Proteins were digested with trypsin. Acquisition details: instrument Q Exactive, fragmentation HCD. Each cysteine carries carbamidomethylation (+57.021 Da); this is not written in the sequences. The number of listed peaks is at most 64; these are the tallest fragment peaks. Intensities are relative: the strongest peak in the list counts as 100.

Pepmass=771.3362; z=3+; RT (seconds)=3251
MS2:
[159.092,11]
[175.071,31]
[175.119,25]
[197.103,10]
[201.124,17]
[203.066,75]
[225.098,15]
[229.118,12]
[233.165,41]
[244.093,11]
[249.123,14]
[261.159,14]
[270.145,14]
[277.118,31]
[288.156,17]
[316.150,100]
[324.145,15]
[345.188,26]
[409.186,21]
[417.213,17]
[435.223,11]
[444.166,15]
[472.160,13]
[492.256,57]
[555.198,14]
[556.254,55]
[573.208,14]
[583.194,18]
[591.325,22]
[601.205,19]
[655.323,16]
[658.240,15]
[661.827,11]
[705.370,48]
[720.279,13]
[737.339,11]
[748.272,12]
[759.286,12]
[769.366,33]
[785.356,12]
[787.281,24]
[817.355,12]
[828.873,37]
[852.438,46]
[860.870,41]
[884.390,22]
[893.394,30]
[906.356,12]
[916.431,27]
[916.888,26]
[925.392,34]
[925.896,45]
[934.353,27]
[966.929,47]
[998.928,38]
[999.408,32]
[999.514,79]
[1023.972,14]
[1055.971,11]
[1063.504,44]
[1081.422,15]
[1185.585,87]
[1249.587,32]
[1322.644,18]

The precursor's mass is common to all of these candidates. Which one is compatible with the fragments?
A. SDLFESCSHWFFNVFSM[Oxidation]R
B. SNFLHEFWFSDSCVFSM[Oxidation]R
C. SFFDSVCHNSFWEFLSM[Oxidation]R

The answer is A. Count of matched b and y ions: 15 for A, 6 for B and 2 for C.

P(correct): 0.99
Assignments: 159.092 is immonium W | 175.071 is a2 | 175.119 is y1 | 203.066 is b2 | 288.156 is a3 | 316.150 is b3 | 345.188 is y3-64 | 409.186 is y3 | 472.160 is SCSH internal | 492.256 is y4-64 | 556.254 is y4 | 591.325 is y5-64 | 655.323 is y5 | 705.370 is y6-64 | 737.339 is y11^2+ | 769.366 is y6 | 785.356 is y12-64^2+ | 817.355 is y12^2+ | 828.873 is y13-64^2+ | 852.438 is y7-64 | 860.870 is y13^2+ | 893.394 is y14-64^2+ | 916.431 is y7 | 925.392 is y14^2+ | 925.896 is y14^2+ 13C | 966.929 is y15-64^2+ | 998.928 is y15^2+ | 1063.504 is y8 | 1185.585 is y9-64 | 1249.587 is y9 | 1322.644 is y10-64